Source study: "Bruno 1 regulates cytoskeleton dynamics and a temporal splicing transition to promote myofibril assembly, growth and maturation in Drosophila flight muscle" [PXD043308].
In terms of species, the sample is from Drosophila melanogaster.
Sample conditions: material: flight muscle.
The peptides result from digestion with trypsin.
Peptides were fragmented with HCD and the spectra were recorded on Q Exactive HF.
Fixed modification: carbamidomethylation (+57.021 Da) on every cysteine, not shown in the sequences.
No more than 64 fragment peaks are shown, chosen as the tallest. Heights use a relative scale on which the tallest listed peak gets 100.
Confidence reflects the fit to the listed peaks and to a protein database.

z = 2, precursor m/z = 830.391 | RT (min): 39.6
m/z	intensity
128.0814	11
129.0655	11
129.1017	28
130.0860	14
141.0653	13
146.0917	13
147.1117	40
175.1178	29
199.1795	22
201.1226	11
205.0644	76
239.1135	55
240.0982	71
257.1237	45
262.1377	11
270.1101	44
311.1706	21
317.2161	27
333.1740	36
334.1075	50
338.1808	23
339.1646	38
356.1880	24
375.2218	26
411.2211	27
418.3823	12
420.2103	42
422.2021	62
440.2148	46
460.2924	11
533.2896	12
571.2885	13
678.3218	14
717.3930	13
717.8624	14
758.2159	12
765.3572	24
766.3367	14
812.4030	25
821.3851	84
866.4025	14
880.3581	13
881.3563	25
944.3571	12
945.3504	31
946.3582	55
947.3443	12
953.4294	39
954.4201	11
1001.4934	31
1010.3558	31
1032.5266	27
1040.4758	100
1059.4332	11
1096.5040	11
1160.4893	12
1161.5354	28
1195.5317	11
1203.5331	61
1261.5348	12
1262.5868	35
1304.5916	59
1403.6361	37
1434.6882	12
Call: QQVTYSSTSSSELDK
Probability correct: 0.99
Not ruled out: none
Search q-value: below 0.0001 | From protein: LP06106p (Dmel\CG1850, A1Z6W6) | Residues: 636-650 | Residues whose order the peaks leave open: S10-E12
Interpreted peaks: 129.1017 (y1-H2O), 130.0860 (y1-NH3), 147.1117 (y1), 201.1226 (int VT), 239.1135 (b2-H2O), 240.0982 (b2-NH3), 257.1237 (b2), 262.1377 (y2), 338.1808 (b3-H2O), 339.1646 (b3-NH3), 356.1880 (b3), 375.2218 (y3), 440.2148 (b4-NH3), 678.3218 (y6), 765.3572 (y7), 821.3851 (precursor-H2O²⁺), 866.4025 (y8), 953.4294 (y9), 1040.4758 (y10), 1203.5331 (y11), 1304.5916 (y12), 1403.6361 (y13)